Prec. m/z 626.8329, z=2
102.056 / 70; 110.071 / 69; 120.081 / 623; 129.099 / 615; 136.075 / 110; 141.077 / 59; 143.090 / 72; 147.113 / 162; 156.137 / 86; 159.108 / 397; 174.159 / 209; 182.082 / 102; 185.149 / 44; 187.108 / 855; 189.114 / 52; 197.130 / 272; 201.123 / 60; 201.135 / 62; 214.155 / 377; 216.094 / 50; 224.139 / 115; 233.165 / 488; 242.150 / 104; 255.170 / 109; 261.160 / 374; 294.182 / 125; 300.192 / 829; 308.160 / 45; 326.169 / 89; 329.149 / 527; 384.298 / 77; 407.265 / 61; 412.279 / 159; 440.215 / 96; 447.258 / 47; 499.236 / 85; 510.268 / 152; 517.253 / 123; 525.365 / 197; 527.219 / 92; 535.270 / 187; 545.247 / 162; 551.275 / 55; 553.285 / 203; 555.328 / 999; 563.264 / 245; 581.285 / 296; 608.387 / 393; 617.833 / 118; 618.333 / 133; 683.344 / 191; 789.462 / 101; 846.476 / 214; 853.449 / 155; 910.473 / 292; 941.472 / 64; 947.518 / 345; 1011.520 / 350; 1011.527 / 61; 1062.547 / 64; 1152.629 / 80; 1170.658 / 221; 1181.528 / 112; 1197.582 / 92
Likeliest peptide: QLTGGIEM(ox)LFK
Confidence: secure, 99%
Alternatives: none in contention
PTMs: oxidation on M8
Error: -1.6 ppm
Matched intensity: 28%
Cleavages seen: 7 of 10
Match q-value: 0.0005
What each peak is: 102.056 is imm(E), 120.081 is imm(F), 147.113 is y1, 214.155 is a2, 224.139 is b2-H2O, 242.150 is b2, 294.182 is y2, 326.169 is b3-NH3, 407.265 is y3, 440.215 is b5-NH3, 617.833 is prec-H2O^2, 618.333 is prec-H2O^2 isotope, 683.344 is y5, 846.476 is y8-CH4SO, 853.449 is y7, 910.473 is y8, 941.472 is b9-H2O, 947.518 is y9-CH4SO, 1011.520 is y9

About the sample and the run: The sample was digested using trypsin.